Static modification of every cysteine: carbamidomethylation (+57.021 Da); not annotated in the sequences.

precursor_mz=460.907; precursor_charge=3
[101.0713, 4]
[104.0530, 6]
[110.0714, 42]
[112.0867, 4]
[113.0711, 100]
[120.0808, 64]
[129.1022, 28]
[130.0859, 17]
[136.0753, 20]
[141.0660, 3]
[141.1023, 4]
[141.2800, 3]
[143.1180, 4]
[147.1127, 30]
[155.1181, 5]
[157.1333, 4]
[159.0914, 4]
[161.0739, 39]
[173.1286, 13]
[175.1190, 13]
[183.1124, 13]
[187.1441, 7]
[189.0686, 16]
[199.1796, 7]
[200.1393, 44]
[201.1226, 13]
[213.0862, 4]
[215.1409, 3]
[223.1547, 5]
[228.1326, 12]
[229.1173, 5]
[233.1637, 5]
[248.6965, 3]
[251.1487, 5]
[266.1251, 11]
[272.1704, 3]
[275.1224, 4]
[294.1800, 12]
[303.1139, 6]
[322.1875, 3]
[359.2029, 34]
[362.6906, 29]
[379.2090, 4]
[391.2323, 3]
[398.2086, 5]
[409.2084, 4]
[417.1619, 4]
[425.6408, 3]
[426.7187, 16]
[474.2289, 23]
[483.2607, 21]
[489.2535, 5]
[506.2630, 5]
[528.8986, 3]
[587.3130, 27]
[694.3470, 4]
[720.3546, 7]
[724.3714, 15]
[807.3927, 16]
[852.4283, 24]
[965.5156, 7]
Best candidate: GMNILGAHIDSPR 99%
Modifications: none
Formula: C58H97N19O18S
Share of listed intensity explained: 41%
Bond coverage: 11 of 12
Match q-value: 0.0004
Peak annotations: y1 175.1190, y2 272.1704, y3 359.2029, y4 474.2289, y5 587.3130, y6 724.3714, y6++ 362.6906, y7++ 398.2086, y8 852.4283, y8++ 426.7187, y9 965.5156, y9++ 483.2607, b2 189.0686, b3 303.1139, a2 161.0739, internal GAH 266.1251, internal AHI 322.1875, internal LGAH 379.2090, imm M 104.0530, imm H 110.0714, imm R-NH3 112.0867

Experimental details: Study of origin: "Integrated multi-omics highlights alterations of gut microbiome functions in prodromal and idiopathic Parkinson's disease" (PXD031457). Experimental condition: organism: human gut metagenome; material: feces. Cleavage enzyme: trypsin. The mass spectrometer was Q Exactive HF.